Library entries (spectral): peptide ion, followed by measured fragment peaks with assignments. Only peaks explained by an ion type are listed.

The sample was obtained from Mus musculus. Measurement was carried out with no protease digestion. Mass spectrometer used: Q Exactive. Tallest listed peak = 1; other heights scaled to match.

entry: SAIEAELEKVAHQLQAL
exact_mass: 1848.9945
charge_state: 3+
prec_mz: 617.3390
mzs: [1691.918,1578.826,1560.823,1449.800,1136.626,1119.626,879.496,837.956,824.435,716.897,709.394,703.855,681.374,443.213,401.205,331.196,330.129,314.169,313.187,312.119,272.160,243.134,242.150,215.138,203.139,201.087,185.128,159.076,132.102,131.082,110.072,102.055,101.070]
intensities: [0.286,0.425,0.525,0.298,0.053,0.067,0.045,0.077,0.053,0.046,0.078,0.142,0.044,0.114,0.056,0.056,0.115,0.164,0.090,0.080,0.180,0.341,0.135,0.202,0.279,0.124,0.046,0.617,0.587,1.000,0.116,0.045,0.106]
label: ["y15","y14","y14-18","y13","y10","y10-17","y8","y15-17^2+","b15^2+","y13-17^2+","y6","b13^2+","y12-17^2+","int(IEAE)","b4","y3","int(EAE)","y3-17","y3-18","int(EAE-18)","b3","int(IE)","int(QL)","int(IE-28)","y2","int(EA)","y2-18","b2","y1","a2","imm. H","imm. E","imm. Q"]
Certainty: 99%

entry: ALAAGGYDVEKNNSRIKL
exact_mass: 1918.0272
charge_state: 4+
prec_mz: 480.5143
mzs: [1663.865,1592.838,832.447,768.426,658.367,600.854,531.617,486.802,256.164,187.144,185.128,157.134,143.082,136.076,132.102,129.066,115.087,102.056,101.072]
intensities: [0.213,1.000,0.081,0.056,0.166,0.076,0.047,0.034,0.050,0.032,0.408,0.648,0.210,0.442,0.031,0.037,0.349,0.105,0.036]
label: ["y15","y14","y15^2+","y13^2+","y11^2+","y10^2+","y14^3+","y8^2+","b3","y3^2+","b2","a2","int(AA)","imm. Y","y1","int(AG)","int(AA-28)","imm. E","int(AG-28)"]
Certainty: 99%

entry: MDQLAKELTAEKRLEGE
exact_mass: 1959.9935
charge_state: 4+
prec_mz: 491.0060
mzs: [1829.950,1586.865,1473.789,1402.745,731.395,610.655,573.312,466.243,357.172,148.060,130.050,104.053,102.056,101.070]
intensities: [1.000,0.387,0.350,0.196,0.075,0.112,0.086,0.080,0.055,0.075,0.080,0.573,0.171,0.061]
label: ["y16","y14","y13","y12","y6","y16^3+","y10^2+","y8^2+","int(DQL)","y1","y1-18","imm. M","imm. E","imm. Q"]
Certainty: 99%